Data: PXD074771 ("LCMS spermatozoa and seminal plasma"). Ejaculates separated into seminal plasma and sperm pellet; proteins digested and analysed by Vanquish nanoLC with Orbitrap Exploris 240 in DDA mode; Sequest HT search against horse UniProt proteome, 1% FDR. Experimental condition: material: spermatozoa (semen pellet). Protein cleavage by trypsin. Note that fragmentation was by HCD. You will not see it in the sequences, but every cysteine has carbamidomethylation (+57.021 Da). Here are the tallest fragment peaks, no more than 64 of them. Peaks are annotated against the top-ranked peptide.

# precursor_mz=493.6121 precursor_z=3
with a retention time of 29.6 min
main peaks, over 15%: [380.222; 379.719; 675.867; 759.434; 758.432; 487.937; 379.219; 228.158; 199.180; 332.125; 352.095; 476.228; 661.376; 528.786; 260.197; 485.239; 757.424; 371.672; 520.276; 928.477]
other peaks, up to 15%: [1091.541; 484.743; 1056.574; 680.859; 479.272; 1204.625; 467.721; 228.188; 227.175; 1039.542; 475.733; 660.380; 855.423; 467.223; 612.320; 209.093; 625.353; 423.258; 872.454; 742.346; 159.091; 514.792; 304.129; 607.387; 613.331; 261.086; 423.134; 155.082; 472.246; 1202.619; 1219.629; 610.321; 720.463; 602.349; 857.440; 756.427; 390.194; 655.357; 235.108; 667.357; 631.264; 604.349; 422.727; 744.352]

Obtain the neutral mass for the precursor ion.
1477.814 Da. Working: subtract the proton mass 1.00728 from the m/z, then multiply by 3.

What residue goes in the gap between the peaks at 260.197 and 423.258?
The distance between the peaks is 163.061, which fits the residue mass of tyrosine (Y), 163.063.

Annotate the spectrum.
mz,ion
260.197,y2
371.672,b6-NH3 2+
423.258,y3
487.937,prec-NH3 3+
520.276,b9-NH3 2+
528.786,b9 2+
607.387,y5
610.321,b10 2+
625.353,y10 2+
667.357,y11-NH3 2+
675.867,y11 2+
720.463,y6
742.346,b6-NH3
855.423,b7-NH3
872.454,b7
1039.542,b9-NH3
1056.574,b9
1202.619,b10-NH3
1219.629,b10

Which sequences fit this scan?
KTEREDLIAYLK (confidence 99%)